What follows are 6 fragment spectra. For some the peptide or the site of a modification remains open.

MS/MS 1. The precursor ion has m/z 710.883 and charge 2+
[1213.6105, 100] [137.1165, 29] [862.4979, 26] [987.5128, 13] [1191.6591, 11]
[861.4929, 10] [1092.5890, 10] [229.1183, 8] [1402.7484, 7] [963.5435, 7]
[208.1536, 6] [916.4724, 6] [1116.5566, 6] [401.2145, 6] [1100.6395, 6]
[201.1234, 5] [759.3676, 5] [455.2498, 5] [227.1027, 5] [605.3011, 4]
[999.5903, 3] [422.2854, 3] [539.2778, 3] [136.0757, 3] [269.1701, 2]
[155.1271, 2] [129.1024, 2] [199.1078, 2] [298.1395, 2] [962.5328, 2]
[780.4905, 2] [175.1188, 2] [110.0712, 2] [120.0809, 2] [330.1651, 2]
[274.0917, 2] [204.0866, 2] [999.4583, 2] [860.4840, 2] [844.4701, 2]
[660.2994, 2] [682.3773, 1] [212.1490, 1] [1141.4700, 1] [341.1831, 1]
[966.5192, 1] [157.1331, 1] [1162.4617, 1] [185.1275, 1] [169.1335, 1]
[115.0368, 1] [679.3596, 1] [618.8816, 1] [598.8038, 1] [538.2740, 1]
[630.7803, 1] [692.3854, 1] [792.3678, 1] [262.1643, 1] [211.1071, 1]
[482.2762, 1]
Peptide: AK(+8.01)PEASFQVWNK(+8.01) - 0.99
Share of listed intensity explained: 54%
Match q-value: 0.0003
Residues whose order the peaks leave open: A1-K2, S6-F7, Q8-V9
Identified fragments: 155.13 = y1, 269.17 = y2, 455.25 = y3, 682.38 = y5, 916.47 = y7, 987.51 = y8, 1116.56 = y9, 1213.61 = y10, 208.15 = b2, 966.52 = b9, 137.12 = y1-H2O, 199.11 = internal-PE-CO, 227.10 = internal-PE, 298.14 = internal-PEA, 660.30 = internal-PEASFQ, 120.08 = imm F

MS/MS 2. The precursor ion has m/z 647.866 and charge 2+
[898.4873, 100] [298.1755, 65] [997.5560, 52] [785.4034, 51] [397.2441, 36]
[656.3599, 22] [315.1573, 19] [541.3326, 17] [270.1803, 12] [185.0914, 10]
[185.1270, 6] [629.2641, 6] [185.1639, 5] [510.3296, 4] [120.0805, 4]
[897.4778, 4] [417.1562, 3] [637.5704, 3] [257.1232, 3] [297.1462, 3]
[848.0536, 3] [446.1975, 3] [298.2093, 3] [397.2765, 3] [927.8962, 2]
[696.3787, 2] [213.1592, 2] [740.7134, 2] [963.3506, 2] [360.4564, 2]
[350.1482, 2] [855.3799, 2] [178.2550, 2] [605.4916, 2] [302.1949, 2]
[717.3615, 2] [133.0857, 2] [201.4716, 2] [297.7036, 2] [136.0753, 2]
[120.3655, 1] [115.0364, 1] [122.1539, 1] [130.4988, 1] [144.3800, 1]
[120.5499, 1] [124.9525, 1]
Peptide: LSPVLDGVSELR(+10.01) - 0.65
Identified fragments: 185.13 = y1, 298.21 = y2, 785.40 = y7, 898.49 = y8, 997.56 = y9, 298.18 = b3, 397.24 = b4, 510.33 = b5, 270.18 = a3, 185.09 = internal-SP, 185.16 = internal-VL-CO, 213.16 = internal-VL

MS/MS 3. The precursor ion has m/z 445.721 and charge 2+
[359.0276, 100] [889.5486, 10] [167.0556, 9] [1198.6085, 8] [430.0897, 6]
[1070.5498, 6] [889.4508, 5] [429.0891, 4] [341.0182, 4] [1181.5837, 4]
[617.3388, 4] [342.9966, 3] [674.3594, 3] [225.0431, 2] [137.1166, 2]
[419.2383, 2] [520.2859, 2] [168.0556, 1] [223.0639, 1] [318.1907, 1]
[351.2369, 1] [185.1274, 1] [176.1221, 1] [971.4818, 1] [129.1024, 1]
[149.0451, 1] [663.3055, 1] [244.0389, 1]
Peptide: ESGPTTYK(+8.01) - 0.90
Share of listed intensity explained: 7%
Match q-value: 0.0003
Residues whose order the peaks leave open: E1-S2, Y7-K8
Identified fragments: 318.19 = y2, 419.24 = y3, 520.29 = y4, 617.34 = y5, 674.36 = y6, 137.12 = y1-H2O

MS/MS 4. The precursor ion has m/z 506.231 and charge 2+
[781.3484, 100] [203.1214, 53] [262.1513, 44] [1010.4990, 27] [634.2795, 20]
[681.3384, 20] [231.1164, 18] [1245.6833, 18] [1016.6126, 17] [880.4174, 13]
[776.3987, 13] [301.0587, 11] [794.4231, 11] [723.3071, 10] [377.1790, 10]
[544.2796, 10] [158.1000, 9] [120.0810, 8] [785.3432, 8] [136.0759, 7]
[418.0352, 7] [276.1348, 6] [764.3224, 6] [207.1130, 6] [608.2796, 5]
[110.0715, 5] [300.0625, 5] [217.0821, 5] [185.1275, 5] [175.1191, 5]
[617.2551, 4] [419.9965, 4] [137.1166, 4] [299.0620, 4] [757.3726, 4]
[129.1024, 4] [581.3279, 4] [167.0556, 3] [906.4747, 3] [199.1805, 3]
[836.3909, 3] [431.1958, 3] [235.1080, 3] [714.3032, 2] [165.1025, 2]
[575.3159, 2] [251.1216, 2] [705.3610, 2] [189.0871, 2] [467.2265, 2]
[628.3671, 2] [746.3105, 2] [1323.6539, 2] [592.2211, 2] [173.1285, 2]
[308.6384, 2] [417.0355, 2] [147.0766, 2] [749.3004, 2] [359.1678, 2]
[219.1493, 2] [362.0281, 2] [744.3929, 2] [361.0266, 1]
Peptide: MVFQEN(+0.98)SR - 0.99
Share of listed intensity explained: 51%
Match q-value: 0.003
Residues whose order the peaks leave open: Q4-E5
Identified fragments: 175.12 = y1, 262.15 = y2, 377.18 = y3, 634.28 = y5, 781.35 = y6, 880.42 = y7, 231.12 = b2, 359.17 = y3-H2O, 617.26 = y5-NH3, 308.64 = y5-H2O++, 764.32 = y6-NH3, 203.12 = a2, 276.13 = internal-FQ, 120.08 = imm F

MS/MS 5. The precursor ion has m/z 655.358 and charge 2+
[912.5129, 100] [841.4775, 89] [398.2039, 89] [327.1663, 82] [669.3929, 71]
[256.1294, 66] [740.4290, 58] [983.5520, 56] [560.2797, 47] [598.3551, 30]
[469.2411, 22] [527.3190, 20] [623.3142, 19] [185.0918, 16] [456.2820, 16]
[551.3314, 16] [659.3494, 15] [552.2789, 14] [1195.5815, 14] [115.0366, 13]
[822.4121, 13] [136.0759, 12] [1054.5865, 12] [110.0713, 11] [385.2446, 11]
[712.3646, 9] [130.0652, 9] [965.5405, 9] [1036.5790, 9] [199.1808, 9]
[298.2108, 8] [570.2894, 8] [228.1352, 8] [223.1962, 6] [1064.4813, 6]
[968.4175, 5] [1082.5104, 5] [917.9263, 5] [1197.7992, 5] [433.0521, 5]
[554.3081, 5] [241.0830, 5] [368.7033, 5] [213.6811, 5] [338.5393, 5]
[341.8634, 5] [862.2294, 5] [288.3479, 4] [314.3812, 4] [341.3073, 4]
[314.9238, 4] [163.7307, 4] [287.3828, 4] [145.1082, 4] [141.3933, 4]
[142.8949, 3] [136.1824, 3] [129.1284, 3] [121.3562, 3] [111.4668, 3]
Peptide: unidentified

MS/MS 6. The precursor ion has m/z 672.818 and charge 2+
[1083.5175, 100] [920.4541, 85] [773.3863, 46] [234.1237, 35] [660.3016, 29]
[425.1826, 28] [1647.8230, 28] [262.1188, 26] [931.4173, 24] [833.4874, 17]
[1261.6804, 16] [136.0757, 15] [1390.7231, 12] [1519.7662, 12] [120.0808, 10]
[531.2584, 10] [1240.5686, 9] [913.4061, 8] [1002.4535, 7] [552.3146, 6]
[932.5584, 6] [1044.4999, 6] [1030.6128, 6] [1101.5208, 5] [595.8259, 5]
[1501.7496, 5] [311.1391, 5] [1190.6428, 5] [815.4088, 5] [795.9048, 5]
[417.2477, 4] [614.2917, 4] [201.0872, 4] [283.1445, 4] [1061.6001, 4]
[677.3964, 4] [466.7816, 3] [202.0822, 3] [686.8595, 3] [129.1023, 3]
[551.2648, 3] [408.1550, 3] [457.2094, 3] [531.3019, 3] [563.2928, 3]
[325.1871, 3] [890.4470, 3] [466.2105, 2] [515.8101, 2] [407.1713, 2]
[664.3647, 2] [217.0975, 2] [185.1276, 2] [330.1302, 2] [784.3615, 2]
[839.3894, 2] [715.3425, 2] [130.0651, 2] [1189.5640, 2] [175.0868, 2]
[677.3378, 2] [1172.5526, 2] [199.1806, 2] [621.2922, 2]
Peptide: NFYFLEMNTR(+10.01) - 0.99
Share of listed intensity explained: 60%
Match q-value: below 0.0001
Residues whose order the peaks leave open: N1-F2, M7-T9
Identified fragments: 185.13 = y1, 531.26 = y4, 660.30 = y5, 773.39 = y6, 920.45 = y7, 1083.52 = y8, 262.12 = b2, 425.18 = b3, 407.17 = b3-H2O, 408.16 = b3-NH3, 234.12 = a2, 283.14 = internal-FY-CO, 311.14 = internal-FY, 120.08 = imm F, 136.08 = imm Y

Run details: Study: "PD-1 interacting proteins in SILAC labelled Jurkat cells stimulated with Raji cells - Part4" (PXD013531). The origin of the sample is Homo sapiens. The study identifies proteins that interact with PD-1 in Jurkat T cells expressing Twin-Strep-tagged PD-1 after contact with SILAC heavy-labelled Raji B cells, expressing or lacking PD-L1, that present the superantigen SEE. Cells were analysed before stimulation and after 2 min of stimulation, in three independent replicates. The enzyme used for digestion was trypsin. The instrument used was Orbitrap Fusion Lumos. Multiply charged fragments may be listed at their singly charged m/z, since the data were charge-deconvoluted.